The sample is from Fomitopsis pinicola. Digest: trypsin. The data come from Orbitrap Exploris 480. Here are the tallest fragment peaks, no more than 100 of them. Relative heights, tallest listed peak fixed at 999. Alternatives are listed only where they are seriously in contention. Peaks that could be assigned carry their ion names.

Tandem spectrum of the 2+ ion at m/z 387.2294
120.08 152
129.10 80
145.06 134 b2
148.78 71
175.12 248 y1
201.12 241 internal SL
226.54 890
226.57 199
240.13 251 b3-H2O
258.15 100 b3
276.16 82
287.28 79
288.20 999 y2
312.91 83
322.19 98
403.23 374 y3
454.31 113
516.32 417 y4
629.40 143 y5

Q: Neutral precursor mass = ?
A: From (m/z − 1.00728) × 2 we get 772.444 Da.

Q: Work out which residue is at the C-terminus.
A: The residue is arginine (R).

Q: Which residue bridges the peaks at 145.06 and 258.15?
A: Spacing 113.09 -> leucine or isoleucine (L/I), residue mass 113.08.

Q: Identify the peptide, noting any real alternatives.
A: GSLLDLR
Match confidence: 0.98

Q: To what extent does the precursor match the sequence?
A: The computed m/z is 387.2294; the error is therefore -0.1 ppm.